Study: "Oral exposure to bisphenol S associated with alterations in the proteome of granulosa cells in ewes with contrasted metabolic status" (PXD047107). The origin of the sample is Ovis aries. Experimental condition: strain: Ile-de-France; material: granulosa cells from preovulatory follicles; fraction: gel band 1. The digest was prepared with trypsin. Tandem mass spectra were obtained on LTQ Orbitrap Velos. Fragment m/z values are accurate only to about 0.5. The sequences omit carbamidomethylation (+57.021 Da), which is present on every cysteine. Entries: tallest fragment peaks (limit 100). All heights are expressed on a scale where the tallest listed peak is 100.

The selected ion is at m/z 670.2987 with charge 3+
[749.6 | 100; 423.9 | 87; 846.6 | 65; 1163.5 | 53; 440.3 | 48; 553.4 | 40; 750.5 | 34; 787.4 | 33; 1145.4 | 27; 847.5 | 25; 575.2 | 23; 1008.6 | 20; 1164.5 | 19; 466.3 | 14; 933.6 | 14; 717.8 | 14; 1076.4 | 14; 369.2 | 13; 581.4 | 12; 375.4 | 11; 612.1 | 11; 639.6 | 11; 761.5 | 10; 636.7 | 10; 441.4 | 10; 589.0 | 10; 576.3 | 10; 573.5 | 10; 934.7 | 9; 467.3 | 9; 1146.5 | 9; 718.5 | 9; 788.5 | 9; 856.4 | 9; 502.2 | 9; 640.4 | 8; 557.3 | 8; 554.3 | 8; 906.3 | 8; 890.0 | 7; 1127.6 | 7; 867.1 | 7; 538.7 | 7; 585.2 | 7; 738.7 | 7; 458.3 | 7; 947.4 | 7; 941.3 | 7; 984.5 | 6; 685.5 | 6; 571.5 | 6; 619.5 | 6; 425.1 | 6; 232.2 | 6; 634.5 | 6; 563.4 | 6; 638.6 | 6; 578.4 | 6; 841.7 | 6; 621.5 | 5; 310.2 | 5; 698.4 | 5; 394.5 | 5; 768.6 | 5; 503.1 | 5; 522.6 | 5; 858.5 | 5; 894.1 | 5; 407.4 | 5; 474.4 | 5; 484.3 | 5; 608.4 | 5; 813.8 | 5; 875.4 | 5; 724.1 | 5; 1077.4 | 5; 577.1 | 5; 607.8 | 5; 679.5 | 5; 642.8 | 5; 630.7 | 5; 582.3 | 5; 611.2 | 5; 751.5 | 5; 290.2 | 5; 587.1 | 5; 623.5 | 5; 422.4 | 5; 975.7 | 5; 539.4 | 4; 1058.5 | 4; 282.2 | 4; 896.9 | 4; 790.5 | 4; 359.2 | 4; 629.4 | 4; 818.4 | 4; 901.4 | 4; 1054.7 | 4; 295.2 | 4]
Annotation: 232.2 [y2 +GR] | 369.2 [y3 +H] | 440.3 [y4 +A] | 553.4 [y5 +I] | 749.6 [y7 +PV] | 375.4 [y7++] | 846.6 [y8 +P] | 423.9 [y8++] | 933.6 [y9 +S] | 612.1 [y11++ +CE] | 717.8 [y13++ +PD] | 761.5 [y14++ +S] | 636.7 [y17+++ +PEC] | 575.2 [b5] | 787.4 [b7 +PD] | 947.4 [b8 +C] | 1076.4 [b9 +E] | 538.7 [b9++] | 1163.5 [b10 +S] | 310.2 [b3-H2O] | 557.3 [b5-H2O] | 1145.4 [b10-H2O] | 573.5 [b10-H2O++] | 441.4 [y4 isotope] | 554.3 [y5 isotope] | 576.3 [b5 isotope] | 750.5 [y7 isotope] | 788.5 [b7 isotope] | 847.5 [y8 isotope] | 934.7 [y9 isotope] | 1077.4 [b9 isotope] | 1146.5 [b10-H2O isotope] | 1164.5 [b10 isotope]
First choice: TPECSPDCESPPVIAHGR, 99%
PTMs: only the fixed ones | Calculated monoisotopic mass: 2007.8779 Da | Matched intensity: 64% | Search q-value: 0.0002 | Taxon: Ovis aries | Neutral mass: 2007.874 Da | Residues the ladder does not order: P2-C4, P6-D7, P12-V13, G17-R18